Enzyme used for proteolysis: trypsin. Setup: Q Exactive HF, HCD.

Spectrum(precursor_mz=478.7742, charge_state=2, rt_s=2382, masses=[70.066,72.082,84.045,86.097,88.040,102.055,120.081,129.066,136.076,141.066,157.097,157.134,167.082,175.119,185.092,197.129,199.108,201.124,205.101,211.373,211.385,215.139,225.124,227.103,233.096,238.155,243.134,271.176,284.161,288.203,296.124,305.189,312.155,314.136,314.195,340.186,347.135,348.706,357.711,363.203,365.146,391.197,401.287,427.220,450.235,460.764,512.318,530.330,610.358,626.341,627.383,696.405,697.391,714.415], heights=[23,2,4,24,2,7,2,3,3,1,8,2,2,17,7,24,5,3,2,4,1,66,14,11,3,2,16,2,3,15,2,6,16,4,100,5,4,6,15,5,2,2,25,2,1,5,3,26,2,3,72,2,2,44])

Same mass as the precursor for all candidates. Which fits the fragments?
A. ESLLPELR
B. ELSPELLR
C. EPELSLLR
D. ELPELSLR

Option B, ELSPELLR.

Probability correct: 99%
Fragment ions: 70.07 imm(P) | 84.05 imm(E-H2O) | 86.10 imm(L/I) | 102.06 a1 | 157.10 int(SP-CO) | 167.08 int(SP-H2O) | 175.12 y1 | 185.09 int(SP) | 199.11 int(PE-CO) | 201.12 int(LS) | 215.14 a2 | 225.12 b2-H2O | 227.10 int(PE) | 243.13 b2 | 271.18 y2-NH3 | 288.20 y2 | 296.12 int(SPE-H2O) | 305.19 y5-H2O++ | 312.16 b3-H2O | 314.14 int(SPE) | 314.20 y5++ | 340.19 int(PEL) | 348.71 y6-H2O++ | 357.71 y6++ | 401.29 y3 | 427.22 b4 | 512.32 y4-H2O | 530.33 y4 | 610.36 y5-NH3 | 627.38 y5 | 696.41 y6-H2O | 697.39 y6-NH3 | 714.42 y6